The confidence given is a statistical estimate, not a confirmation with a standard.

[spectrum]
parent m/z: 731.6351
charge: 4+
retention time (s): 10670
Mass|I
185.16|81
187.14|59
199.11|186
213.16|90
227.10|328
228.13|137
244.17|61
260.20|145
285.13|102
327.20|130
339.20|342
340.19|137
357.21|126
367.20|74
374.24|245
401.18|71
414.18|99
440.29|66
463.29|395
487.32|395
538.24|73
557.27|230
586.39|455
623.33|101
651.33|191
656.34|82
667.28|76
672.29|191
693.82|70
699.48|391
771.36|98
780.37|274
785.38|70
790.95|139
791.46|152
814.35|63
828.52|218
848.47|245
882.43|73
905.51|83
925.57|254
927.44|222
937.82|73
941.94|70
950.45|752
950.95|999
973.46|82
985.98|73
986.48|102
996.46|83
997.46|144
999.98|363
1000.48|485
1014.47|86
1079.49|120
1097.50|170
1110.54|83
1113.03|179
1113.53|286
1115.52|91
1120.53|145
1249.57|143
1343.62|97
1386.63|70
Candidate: ID[-18.0106]GVFHEFSTIDGVREDVPEIVLNLK
P(correct): 80%
Next best: none
Assignments: 950.95 is b17(2+) M+1; 950.45 is b17(2+); 1000.48 is b18(2+) M+1; 586.39 is y5; 487.32 is y4; 463.29 is y8(2+); 699.48 is y6; 999.98 is b18(2+); 339.20 is a4; 227.10 is int PE; 1113.53 is b20(2+) M+1; 780.37 is b7; 925.57 is y8; 374.24 is y3; 848.47 is y15(2+); 927.44 is b8; 828.52 is y7; 651.33 is b6; 199.11 is int PE-CO; 1113.03 is b20(2+); 1097.50 is b10-H2O; 791.46 is y14(2+) M+1; 260.20 is y2; 790.95 is y14(2+); 340.19 is int PEI; 228.13 is int LN; 327.20 is int VLN; 357.21 is y3-NH3; 285.13 is int FH; 623.33 is a6; 414.18 is int FHE; 1343.62 is b12; 1115.52 is b10; 213.16 is int IV; 1014.47 is b9; 996.46 is b9-H2O; 185.16 is int IV-CO; 367.20 is b4; 401.18 is int RED; 440.29 is int IVLN; 244.17 is y4(2+)

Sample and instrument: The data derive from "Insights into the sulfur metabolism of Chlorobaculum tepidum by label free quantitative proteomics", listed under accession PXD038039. The sample was sourced from Chlorobaculum tepidum TLS. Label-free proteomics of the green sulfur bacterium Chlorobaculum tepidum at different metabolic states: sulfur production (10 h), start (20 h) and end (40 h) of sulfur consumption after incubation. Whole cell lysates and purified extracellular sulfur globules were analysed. Conditions of this sample: material: whole cell lysate; time: 20 hours post incubation. Digested with trypsin. Fragmented by HCD.